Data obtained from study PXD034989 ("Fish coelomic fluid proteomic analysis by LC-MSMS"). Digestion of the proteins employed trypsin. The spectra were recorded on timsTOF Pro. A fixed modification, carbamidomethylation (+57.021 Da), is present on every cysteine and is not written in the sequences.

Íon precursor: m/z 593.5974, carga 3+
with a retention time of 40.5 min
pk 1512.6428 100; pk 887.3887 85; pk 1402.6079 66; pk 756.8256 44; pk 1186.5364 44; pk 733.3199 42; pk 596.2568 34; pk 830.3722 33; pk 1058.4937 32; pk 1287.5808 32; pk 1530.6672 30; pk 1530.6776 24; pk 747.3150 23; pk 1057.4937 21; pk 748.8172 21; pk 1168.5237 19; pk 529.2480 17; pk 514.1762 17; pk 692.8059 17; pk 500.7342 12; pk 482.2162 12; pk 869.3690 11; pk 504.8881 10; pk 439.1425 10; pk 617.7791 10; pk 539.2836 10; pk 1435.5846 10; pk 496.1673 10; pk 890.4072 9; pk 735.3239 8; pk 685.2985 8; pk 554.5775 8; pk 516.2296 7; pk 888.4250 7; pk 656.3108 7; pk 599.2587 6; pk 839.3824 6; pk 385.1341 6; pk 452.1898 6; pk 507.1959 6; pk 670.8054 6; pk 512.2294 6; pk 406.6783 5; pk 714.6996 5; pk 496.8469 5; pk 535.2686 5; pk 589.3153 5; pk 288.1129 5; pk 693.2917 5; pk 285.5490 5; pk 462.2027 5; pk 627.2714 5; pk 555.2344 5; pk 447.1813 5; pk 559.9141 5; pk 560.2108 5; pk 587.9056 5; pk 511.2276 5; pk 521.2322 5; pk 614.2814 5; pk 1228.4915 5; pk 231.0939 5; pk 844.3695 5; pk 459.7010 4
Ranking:
  TFQDTEGLGPHNFCR (0.99)
Modified residues: only the fixed ones; Formula: C76H111N23O25S; Bond coverage: 12 of 14; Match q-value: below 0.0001; Measured neutral mass: 1777.770 Da; Order not shown by the fragments: F13-R15
Assigned peaks: [(231.0939, "int TE"), (482.2162, "y3"), (500.7342, "y8(2+)"), (529.2480, "y9(2+)"), (559.9141, "y14(3+)"), (596.2568, "y4"), (692.8059, "y12-H2O(2+)"), (693.2917, "y12-NH3(2+)"), (733.3199, "y5"), (756.8256, "y13-H2O(2+)"), (830.3722, "y6"), (887.3887, "y7"), (1057.4937, "y9"), (1168.5237, "y10-H2O"), (1186.5364, "y10"), (1287.5808, "y11"), (1402.6079, "y12"), (1512.6428, "y13-H2O"), (1530.6776, "y13")]